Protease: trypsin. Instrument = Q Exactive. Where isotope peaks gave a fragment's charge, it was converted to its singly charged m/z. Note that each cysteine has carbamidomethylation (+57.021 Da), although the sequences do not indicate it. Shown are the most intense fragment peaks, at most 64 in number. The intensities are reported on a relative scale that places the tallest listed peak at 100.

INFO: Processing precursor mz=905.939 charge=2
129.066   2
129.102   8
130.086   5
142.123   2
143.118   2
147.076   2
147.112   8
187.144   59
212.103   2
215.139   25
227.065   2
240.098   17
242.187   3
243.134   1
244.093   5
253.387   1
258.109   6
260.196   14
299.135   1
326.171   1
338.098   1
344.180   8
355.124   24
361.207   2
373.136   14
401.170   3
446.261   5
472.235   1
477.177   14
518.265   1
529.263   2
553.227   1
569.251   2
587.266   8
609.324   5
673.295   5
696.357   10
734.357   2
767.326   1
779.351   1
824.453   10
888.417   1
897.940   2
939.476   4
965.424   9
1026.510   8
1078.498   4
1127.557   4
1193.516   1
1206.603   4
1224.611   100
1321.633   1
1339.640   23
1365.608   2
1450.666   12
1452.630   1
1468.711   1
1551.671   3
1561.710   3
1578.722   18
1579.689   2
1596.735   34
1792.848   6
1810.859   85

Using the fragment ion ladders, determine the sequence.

In neutral form, the 2+ precursor at m/z 905.939 has a mass of 1809.863 Da.

In the y series, reading runs from the C-terminus and begins at water plus a proton (19.018):
y1 147.112: +128.094 = K
y2 260.196: +113.084 = L/I
y(n) 446.261: +186.065 = a gap consistent with W, or A + D, or E + G
y(n) 609.324: +163.063 = Y
y(n) 696.357: +87.033 = S
y(n) 824.453: +128.096 = K
y(n) 939.476: +115.023 = D
y(n) 1026.510: +87.034 = S
y(n) 1127.557: +101.047 = T
y(n) 1224.611: +97.054 = P
y(n) 1339.640: +115.029 = D
y(n) 1596.735: +257.095 = a gap consistent with C(+57.02) + P, or E + Q
Last y ion to MH+: 214.14 = a gap consistent with L/I + T

The b ladder begins at 1.007 (a proton) and is read from the N-terminus:
b2 215.139: +214.132 = a gap consistent with L/I + T
b3 344.180: +129.041 = E
b4 472.235: +128.055 = Q
b5 587.266: +115.031 = D
b(n) 1365.608: +778.342 = a gap, left open
b(n) 1551.671: +186.063 = a gap consistent with W, or A + D, or E + G
The last b ion falls 241.19 short of MH+ minus water, which corresponds to a gap consistent with K + L/I

From these steps alone: <214.132>EQDPTSDKSY<186.063>LK. Any L could be I.

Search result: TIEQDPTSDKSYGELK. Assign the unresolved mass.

- TI: calculated 214.132, observed 214.132
- GE: calculated 186.064, observed 186.063
The whole peptide comes to 1809.863 Da, against 1809.863 measured.

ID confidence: 0.99
Ions assigned:
147.112,y1
260.196,y2
446.261,y4
609.324,y5
696.357,y6
824.453,y7
939.476,y8
1026.510,y9
1127.557,y10
1224.611,y11
1339.640,y12
734.357,y13 2+
1596.735,y14
215.139,b2
344.180,b3
472.235,b4
587.266,b5
1365.608,b12
1551.671,b14
129.102,y1-H2O
130.086,y1-NH3
242.187,y2-H2O
1206.603,y11-H2O
1321.633,y12-H2O
1450.666,y13-NH3
1578.722,y14-H2O
326.171,b3-H2O
569.251,b5-H2O
187.144,a2
1810.859,precursor
240.098,internal EQ-H2O
243.134,internal IE
244.093,internal QD
258.109,internal EQ
355.124,internal EQD-H2O
373.136,internal EQD
529.263,internal PTSDK